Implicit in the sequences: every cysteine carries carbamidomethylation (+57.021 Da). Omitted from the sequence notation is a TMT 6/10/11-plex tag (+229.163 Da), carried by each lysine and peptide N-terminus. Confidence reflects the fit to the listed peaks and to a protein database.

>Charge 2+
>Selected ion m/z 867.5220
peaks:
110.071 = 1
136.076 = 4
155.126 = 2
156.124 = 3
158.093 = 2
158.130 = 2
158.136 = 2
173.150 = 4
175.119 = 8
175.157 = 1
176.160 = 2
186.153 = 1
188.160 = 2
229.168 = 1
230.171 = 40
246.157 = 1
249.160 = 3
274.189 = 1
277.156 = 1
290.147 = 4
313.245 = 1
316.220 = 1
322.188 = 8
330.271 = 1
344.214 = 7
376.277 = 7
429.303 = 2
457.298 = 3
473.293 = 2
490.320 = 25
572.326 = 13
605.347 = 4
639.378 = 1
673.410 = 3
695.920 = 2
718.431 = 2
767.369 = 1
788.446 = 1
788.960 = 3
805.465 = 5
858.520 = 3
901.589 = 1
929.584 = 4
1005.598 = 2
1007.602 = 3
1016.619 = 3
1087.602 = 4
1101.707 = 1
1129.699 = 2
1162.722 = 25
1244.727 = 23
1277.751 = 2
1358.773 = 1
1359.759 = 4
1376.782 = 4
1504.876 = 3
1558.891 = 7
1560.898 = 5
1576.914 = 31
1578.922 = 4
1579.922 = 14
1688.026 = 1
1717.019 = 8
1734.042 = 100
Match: NLDKSIDNK, probability 0.99
Modifications: only the fixed ones
Chemical formula: C67[13C]12H135N16[15N]3O23
Monoisotopic mass: 1733.0292 Da
Error: +0.2 ppm
Intensity explained: 65%
Backbone bonds with an ion: 8 of 8
Order not fixed by the main ion series: none
Assigned peaks: 376.28: y1, 490.32: y2, 605.35: y3, 718.43: y4, 805.47: y5, 1162.72: y6, 1277.75: y7, 639.38: y7^2, 695.92: y8^2, 344.21: b1, 457.30: b2, 572.33: b3, 929.58: b4, 1016.62: b5, 1129.70: b6, 1244.73: b7, 1358.77: b8, 473.29: y2-17, 316.22: a1, 429.30: a2, 901.59: a4, 1101.71: a6, 858.52: parent-18^2, 1734.04: parent, 673.41: internal-LDKS, 230.17: tag ion

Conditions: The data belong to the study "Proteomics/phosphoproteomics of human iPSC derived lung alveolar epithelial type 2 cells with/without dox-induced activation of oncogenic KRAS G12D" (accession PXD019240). Sample organism: Homo sapiens. Sample conditions: strain: iPSC line with NKX2-1 GFP and SFTPC tdTomato reporters; material: iPSC-derived alveolar epithelial type 2 cells; genotype: doxycycline-inducible KRAS G12D in AAVS1; extract: whole proteome; tmt mix: doxycycline vs vehicle. Digestion enzyme: trypsin. The instrument was Q Exactive HF-X. The software merged each recognised isotope cluster into one peak at charge 1.